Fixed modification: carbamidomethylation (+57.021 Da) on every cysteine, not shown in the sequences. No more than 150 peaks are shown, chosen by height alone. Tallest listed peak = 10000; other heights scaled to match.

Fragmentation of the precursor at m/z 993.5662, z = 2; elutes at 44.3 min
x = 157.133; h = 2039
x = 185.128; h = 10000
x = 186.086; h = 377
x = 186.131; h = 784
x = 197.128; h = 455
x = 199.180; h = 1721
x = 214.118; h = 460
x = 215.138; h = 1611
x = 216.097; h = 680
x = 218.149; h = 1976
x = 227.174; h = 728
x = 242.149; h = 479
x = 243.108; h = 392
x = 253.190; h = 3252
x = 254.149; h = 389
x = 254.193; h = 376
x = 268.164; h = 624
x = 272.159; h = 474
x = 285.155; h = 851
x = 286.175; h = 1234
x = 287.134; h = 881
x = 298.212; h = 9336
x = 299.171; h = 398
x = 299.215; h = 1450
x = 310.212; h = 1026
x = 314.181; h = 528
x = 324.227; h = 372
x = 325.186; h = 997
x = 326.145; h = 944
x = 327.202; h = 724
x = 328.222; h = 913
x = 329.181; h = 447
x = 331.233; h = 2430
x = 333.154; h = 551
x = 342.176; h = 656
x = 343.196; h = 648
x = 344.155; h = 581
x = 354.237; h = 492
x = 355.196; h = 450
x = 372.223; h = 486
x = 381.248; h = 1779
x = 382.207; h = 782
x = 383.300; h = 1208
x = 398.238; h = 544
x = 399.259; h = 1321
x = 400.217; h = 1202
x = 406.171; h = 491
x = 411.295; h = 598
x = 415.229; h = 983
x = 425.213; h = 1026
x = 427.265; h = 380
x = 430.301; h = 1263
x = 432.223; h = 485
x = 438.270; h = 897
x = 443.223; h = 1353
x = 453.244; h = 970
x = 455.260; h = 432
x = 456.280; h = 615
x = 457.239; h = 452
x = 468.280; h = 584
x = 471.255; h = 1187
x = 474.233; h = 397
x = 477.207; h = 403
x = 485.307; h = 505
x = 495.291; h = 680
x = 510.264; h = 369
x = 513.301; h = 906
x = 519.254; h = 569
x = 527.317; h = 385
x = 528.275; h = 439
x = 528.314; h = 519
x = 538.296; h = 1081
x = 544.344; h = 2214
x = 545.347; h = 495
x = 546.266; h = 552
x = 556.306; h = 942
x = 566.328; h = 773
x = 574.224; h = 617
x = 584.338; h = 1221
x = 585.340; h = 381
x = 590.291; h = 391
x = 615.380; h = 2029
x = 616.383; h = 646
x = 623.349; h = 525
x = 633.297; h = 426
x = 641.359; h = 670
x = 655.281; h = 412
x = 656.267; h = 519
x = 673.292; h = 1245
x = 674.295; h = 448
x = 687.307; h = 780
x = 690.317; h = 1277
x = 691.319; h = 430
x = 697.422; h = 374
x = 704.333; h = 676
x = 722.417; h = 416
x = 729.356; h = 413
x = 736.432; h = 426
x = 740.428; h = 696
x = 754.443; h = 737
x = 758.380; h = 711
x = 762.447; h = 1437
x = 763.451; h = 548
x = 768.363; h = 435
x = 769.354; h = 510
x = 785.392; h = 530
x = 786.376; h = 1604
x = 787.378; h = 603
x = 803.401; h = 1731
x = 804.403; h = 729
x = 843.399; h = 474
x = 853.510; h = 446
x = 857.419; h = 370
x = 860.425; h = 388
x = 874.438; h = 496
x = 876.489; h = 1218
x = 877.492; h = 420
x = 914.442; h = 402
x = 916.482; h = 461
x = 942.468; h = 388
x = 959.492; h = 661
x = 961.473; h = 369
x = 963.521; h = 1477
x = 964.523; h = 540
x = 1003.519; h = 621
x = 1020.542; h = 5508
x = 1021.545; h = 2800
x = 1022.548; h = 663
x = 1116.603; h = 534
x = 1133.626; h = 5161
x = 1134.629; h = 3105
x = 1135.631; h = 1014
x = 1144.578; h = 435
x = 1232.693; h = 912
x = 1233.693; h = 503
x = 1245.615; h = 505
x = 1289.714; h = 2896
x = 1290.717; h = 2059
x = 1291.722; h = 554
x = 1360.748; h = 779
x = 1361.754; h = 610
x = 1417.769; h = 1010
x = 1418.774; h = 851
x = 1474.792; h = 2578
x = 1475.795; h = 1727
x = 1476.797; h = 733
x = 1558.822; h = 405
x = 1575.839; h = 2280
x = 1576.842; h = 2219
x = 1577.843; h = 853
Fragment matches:
218.149,y2 +AK
331.233,y3 +L
430.301,y4 +V
544.344,y5 +N
615.380,y6 +A
762.447,y7 +F
876.489,y8 +N
963.521,y9 +S
1020.542,y10 +G
1133.626,y11 +L
1232.693,y12 +V
1289.714,y13 +G
1360.748,y14 +A
1417.769,y15 +G
1474.792,y16 +G
1575.839,y17 +T
185.128,b2 +IA
298.212,b3 +L
411.295,b4 +I
697.422,b8
754.443,b9 +G
853.510,b10 +V
527.317,y5-NH3
1003.519,y10-NH3
1116.603,y11-NH3
1558.822,y17-NH3
736.432,b9-H2O
157.133,a2
383.300,a4
186.086,int. AN
197.128,int. IT-H2O
199.180,int. LI-CO
214.118,int. NV
215.138,int. IT
216.097,int. TGG
227.174,int. LI
243.108,int. GGAG
254.149,int. ITG-H2O
272.159,int. ITG
285.155,int. ANV
287.134,int. TGGA
310.212,int. LIT-H2O
327.202,int. NVL
328.222,int. LIT
329.181,int. ITGG
333.154,int. NFA
398.238,int. ANVL
399.259,int. ALIT
406.171,int. GSNF
432.223,int. FANV
186.131,b2 iso1
299.215,b3 iso1
545.347,y5 iso1
616.383,y6 iso1
763.451,y7 iso1
877.492,y8 iso1
964.523,y9 iso1
1021.545,y10 iso1
1022.548,y10 iso2
1134.629,y11 iso1
1135.631,y11 iso2
1233.693,y12 iso1
1290.717,y13 iso1
1291.722,y13 iso2
1361.754,y14 iso1
1418.774,y15 iso1
1475.795,y16 iso1
1476.797,y16 iso2
1576.842,y17 iso1
1577.843,y17 iso2
Peptide: IALITGGAGVLGSNFANVLAK 99%
PTMs: none; Theoretical neutral mass: 1985.1310 Da; Explained intensity: 64%; Backbone bonds with an ion: 18 of 20; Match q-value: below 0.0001; From protein: Short-chain dehydrogenase/reductase SDR (Fjoh_4190, A5FC70); Measured neutral mass: 1985.118 Da

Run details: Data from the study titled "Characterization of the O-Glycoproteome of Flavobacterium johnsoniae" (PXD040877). The biological material was derived from Flavobacterium johnsoniae UW101. Sample details: strain: UW101; material: soluble fraction; extract: SDS-PAGE gel bands, trypsin digest. Digested with trypsin. Instrument | Orbitrap Fusion Lumos.